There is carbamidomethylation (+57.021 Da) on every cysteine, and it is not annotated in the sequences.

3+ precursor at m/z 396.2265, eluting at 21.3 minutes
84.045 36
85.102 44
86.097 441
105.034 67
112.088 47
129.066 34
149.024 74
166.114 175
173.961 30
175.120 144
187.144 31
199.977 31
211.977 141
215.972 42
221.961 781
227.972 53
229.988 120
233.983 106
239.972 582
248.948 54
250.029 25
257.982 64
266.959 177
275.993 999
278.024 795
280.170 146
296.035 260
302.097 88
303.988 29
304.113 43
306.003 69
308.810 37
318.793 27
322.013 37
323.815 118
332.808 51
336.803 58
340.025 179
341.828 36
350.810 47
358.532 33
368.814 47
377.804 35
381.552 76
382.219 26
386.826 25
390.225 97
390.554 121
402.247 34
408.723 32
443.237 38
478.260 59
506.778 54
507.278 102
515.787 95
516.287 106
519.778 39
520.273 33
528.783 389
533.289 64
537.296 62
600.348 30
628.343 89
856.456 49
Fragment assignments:
y1	175.120
y2++	166.114
y4++	280.170
y6++	408.723
y8++	537.296
y8+++	358.532
b5	628.343
b7	856.456
b8++	506.778
y3-NH3	443.237
y7-NH3++	478.260
y8-NH3++	528.783
a2	187.144
a5	600.348
prec-H2O+++	390.225
prec-NH3+++	390.554
immonium E-H2O	84.045
immonium L/I	86.097
immonium R-NH3	112.088
Plausible peptides:
- ITRQEVERR [98%]
Modified residues: none | Formula: C48H87N19O16 | Error: -0.1 ppm | Intensity explained: 26% | Backbone bonds with an ion: 5 of 8 | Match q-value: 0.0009 | Observed mass: 1185.658 Da | Residues whose order the peaks leave open: T2-R3, Q4-E5, V6-E7

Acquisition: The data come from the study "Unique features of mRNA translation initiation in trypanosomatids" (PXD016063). The study covers Leishmania tarentolae and Trypanosoma cruzi strain CL Brener. Protein digestion was performed with trypsin. Instrument for these spectra: Q Exactive.